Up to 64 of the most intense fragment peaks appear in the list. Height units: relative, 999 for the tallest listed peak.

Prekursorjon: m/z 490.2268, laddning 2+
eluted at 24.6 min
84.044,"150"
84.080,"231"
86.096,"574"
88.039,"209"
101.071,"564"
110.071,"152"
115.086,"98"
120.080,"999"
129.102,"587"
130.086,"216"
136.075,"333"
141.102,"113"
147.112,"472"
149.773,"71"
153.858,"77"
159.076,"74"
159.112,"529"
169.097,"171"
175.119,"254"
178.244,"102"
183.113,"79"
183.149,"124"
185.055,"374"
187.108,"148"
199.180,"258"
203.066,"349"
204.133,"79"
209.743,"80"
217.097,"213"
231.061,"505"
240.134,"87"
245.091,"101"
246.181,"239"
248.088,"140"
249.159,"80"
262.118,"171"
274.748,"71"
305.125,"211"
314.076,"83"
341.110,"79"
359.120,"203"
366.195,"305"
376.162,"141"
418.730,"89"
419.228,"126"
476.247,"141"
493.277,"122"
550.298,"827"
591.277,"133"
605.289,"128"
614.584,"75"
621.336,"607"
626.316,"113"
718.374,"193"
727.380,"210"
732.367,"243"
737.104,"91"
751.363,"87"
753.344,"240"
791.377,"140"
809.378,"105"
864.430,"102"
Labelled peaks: 550.298 y5, 621.336 y6, 129.102 y1-H2O, 101.071 imm(Q), 231.061 b2, 147.112 y1, 203.066 a2, 732.367 y7-NH3, 246.181 y2, 84.080 imm(K-NH3), 130.086 y1-NH3, 305.125 int. GGW(+3.99), 88.039 a1, 359.120 b3, 84.044 imm(Q-NH3), 476.247 y4-NH3, 376.162 int. AGGW(+3.99), 419.228 y3-NH3, 493.277 y4, 341.110 b3-H2O
Rank 1: DDQAGGW(+3.99)VK
Match probability: 90%
Next best: none
Calculated mass: 978.4407 Da; Precursor mass error: -1.7 ppm; Explained intensity: 45%; Bonds covered: 6 of 8; Residues whose order the peaks leave open: G6-W7

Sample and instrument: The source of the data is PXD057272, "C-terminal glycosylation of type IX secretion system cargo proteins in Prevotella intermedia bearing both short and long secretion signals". The material is from Prevotella intermedia ATCC 25611 = DSM 20706. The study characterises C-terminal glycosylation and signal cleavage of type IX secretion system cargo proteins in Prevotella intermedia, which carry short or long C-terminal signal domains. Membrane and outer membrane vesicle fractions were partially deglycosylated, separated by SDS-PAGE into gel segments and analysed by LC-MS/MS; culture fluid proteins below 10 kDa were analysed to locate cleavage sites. Conditions of this sample: strain: ATCC 25611; medium: brain-heart infusion and tryptic soy broth with hemin, vitamin K and cysteine; time: 24 h growth. Enzymatic digestion was performed using trypsin. MS instrument: Orbitrap Fusion Lumos.